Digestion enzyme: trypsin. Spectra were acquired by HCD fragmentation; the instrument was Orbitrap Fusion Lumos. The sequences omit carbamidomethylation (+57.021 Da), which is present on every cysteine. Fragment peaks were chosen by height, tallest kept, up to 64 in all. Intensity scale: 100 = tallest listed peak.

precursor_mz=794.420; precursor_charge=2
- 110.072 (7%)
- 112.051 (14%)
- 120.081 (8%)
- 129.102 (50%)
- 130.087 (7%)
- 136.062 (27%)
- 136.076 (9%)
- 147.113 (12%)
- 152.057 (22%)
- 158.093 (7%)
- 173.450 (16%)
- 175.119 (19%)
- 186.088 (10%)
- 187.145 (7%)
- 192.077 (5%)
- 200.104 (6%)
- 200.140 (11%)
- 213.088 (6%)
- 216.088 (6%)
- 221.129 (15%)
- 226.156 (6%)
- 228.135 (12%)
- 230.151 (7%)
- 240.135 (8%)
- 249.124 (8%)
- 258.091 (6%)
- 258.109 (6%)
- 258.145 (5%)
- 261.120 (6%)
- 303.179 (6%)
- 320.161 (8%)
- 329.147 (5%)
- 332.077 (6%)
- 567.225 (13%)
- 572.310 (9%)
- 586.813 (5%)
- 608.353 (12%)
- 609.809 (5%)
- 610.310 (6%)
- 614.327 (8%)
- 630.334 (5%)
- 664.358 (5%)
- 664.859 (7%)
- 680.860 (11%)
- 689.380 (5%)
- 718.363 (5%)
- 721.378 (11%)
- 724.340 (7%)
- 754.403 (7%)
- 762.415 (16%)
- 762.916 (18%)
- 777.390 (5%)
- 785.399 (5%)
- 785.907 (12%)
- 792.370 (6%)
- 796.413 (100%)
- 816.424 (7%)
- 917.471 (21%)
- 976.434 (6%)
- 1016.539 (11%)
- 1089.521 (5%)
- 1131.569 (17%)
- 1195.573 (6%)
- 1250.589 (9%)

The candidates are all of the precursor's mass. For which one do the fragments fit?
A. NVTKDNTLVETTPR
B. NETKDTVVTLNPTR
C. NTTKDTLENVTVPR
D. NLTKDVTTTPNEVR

D

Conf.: very high
Explained peaks: 158.093 y1-NH3, 175.119 y1, 200.140 a2, 228.135 b2, 572.310 b5, 614.327 y5, 630.334 y11^2+, 680.860 y12^2+, 785.907 p-NH3^2+, 816.424 y7, 917.471 y8, 1016.539 y9, 1131.569 y10